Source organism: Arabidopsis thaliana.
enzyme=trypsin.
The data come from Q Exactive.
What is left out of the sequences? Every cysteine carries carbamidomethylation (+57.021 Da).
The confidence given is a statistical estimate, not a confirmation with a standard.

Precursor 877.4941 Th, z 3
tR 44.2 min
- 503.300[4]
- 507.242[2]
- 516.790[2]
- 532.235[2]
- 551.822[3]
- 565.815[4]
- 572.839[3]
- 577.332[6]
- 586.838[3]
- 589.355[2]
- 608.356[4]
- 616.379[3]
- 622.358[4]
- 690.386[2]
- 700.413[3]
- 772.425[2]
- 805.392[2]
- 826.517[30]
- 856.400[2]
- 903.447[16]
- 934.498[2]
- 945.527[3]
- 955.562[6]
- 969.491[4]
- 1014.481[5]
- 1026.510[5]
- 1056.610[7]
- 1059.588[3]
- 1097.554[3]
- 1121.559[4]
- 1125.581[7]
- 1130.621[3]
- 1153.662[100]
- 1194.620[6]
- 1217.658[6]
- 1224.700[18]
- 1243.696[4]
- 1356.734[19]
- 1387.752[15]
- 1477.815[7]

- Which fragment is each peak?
  503.300 [y_4] | 577.332 [y_10++] | 586.838 [b_10++] | 616.379 [y_5] | 622.358 [b_11++] | 700.413 [b_6] | 826.517 [y_7] | 955.562 [y_8] | 1056.610 [y_9] | 1059.588 [b_9] | 1153.662 [y_10] | 1224.700 [y_11] | 1243.696 [b_11] | 1387.752 [y_12] | 1477.815 [b_13]

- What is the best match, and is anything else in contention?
  LPVDKFPYVLAYAPTEPILVQTR, 0.99

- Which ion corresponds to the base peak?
  m/z 1153.662 = y_10; the last 10 residues (PTEPILVQTR), charge 1+.

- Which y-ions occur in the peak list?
  y4, y5, y7, y8, y9, y10, y11 and y12.

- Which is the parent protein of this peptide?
  Protein COFACTOR ASSEMBLY OF COMPLEX C SUBUNIT B CCB3, chloroplastic (CCB3, Q8RWM7), residues 109 to 131 (other genes whose proteins hold it: 2).

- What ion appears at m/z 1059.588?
  The ion at m/z 1059.588 is b_9, corresponding to the first 9 residues (LPVDKFPYV), charge 1+.